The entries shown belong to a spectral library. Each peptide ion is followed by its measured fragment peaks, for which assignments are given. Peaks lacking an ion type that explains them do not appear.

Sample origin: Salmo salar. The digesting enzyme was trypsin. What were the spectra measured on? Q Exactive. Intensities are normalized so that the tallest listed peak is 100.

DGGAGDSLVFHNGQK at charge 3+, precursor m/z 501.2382
173.055: 88 = b2+; 186.087: 36 = int GGA; 230.077: 82 = b3+; 242.076: 20 = int GDS-H2O; 243.108: 39 = int GGAG
260.087: 30 = int GDS; 373.169: 10 = int GDSL; 429.208: 10 = y4-NH3+; 446.233: 51 = y4+; 583.293: 50 = y5+
636.823: 31 = y12++; 730.360: 100 = y6+; 829.432: 74 = y7+; 942.517: 8 = y8+
Confidence: confident, 99%

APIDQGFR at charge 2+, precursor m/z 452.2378
158.092: 6 = y1-NH3+; 169.097: 25 = b2+; 175.119: 10 = y1+; 183.149: 46 = int PI-CO; 211.144: 8 = int PI
301.115: 2 = int DQG; 305.161: 2 = y2-NH3+; 322.188: 2 = y2+; 326.172: 9 = int PID; 362.182: 5 = y3-NH3+
379.209: 12 = y3+; 416.718: 33 = y7++; 489.253: 8 = y4-H2O+; 490.243: 12 = y4-NH3+; 507.267: 83 = y4+
605.271: 5 = y5-NH3+; 622.293: 100 = y5+; 735.378: 72 = y6+; 832.429: 13 = y7+
Confidence: confident, 99%

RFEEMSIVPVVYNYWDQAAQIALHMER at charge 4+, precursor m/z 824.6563
159.091: 8 = imm W; 169.133: 31 = int VP-CO; 175.118: 8 = y1+; 197.128: 42 = int VP; 244.092: 4 = int DQ
250.118: 6 = int YN-CO; 278.113: 15 = int YN; 296.196: 25 = int VPV; 304.160: 6 = y2+; 377.180: 6 = int VYN
381.665: 11 = b6-H2O++; 390.671: 4 = b6++; 433.219: 6 = b3+; 435.199: 17 = y3+; 438.208: 6 = b7-H2O++
441.176: 8 = int YNY; 459.260: 5 = int PVVY; 562.261: 14 = b4+; 572.259: 35 = y4+; 685.344: 24 = y5+
691.850: 5 = y12++; 693.302: 10 = b5+; 736.367: 11 = y18+++; 752.337: 10 = a6+; 756.381: 46 = y6+
762.322: 51 = b6-H2O+; 780.333: 68 = b6+; 784.883: 9 = y13++; 865.422: 58 = a7+; 869.464: 26 = y7+
875.411: 5 = b7-H2O+; 893.416: 100 = b7+; 923.439: 9 = y15++; 964.491: 40 = a8+; 980.499: 5 = y8-NH3+
992.485: 71 = b8+; 997.522: 23 = y8+; 1004.970: 10 = y16++; 1054.502: 12 = y17++; 1068.560: 35 = y9+
1139.599: 22 = y10+; 1160.612: 7 = a10+; 1188.602: 8 = b10+; 1259.679: 4 = a11+; 1267.653: 22 = y11+
1287.675: 6 = b11+; 1382.682: 26 = y12+; 1568.765: 19 = y13+; 1731.826: 7 = y14+; 1845.863: 7 = y15+
Confidence: confident, 99%